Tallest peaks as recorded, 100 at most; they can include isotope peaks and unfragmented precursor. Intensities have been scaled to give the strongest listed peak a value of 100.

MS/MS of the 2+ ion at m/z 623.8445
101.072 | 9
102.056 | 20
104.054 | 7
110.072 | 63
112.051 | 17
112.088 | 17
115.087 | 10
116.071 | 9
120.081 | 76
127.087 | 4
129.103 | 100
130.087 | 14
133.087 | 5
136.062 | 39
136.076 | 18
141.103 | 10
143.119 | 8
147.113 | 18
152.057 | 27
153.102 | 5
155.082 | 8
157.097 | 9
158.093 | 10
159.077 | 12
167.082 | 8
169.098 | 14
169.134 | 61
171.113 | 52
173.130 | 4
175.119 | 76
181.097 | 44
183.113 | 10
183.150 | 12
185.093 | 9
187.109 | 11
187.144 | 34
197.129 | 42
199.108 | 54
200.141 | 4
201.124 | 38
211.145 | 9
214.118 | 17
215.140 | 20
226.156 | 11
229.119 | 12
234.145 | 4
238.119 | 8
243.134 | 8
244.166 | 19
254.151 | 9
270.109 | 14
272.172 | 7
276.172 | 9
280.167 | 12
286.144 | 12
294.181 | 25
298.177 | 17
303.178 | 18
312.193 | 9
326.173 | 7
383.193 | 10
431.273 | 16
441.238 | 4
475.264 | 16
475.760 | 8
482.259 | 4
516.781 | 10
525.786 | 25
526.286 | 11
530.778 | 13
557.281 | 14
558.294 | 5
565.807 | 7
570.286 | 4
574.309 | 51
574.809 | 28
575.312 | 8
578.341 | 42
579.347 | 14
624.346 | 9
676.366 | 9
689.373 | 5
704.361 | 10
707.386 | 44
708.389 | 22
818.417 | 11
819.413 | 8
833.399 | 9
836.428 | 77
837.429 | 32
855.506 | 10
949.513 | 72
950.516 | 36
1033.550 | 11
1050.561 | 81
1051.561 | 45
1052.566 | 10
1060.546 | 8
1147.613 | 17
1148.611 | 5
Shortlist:
1. VPTLEEFKQR - high
Modified residues: none
Monoisotopic mass: 1245.6717 Da
Matched intensity: 63%
Bonds covered: 9 of 9
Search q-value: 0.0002
Source protein: 5-methyltetrahydropteroyltriglutamate--homocysteine S-methyltransferase (met-8, Q1K5P6)
Taxon: Neurospora crassa
Precursor neutral mass: 1245.674 Da
Order not shown by the fragments: none
Fragment ions:
- imm. Q, 101.072
- imm. E, 102.056
- imm. R-NH3, 112.088
- imm. F, 120.081
- y1-NH3, 158.093
- a2, 169.134
- internal PT-CO, 171.113
- y1, 175.119
- internal PT-H2O, 181.097
- internal TL-CO, 187.144
- b2, 197.129
- internal PT, 199.108
- internal TL, 215.140
- internal LE, 243.134
- internal FK, 276.172
- b3-H2O, 280.167
- internal PTL-H2O, 294.181
- b3, 298.177
- y2, 303.178
- internal PTL, 312.193
- y3, 431.273
- internal PTLE, 441.238
- y7++, 475.264
- y8-H2O++, 516.781
- y8++, 525.786
- y8++ iso1, 526.286
- y9++, 574.309
- y9++ iso1, 574.809
- y9++ iso2, 575.312
- y4, 578.341
- y4 iso1, 579.347
- y5-H2O, 689.373
- y5, 707.386
- y5 iso1, 708.389
- y6-H2O, 818.417
- y6-H2O iso1, 819.413
- y6, 836.428
- y6 iso1, 837.429
- y7, 949.513
- y7 iso1, 950.516
- y8, 1050.561
- y8 iso1, 1051.561
- y8 iso2, 1052.566
- y9, 1147.613
- y9 iso1, 1148.611

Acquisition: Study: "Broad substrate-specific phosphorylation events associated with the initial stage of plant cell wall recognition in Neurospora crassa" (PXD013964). Organism: Neurospora crassa. Sample details: strain: FGSC 2489; genotype: wild type; medium: Vogel's salts, pre-grown on 2% sucrose; treatment: D-galacturonic acid + L-rhamnose; dose: 1 mM each; time: 2 minute; extract: IMAC phosphopeptide enrichment. Digestion: trypsin. The mass spectrometer was Q Exactive.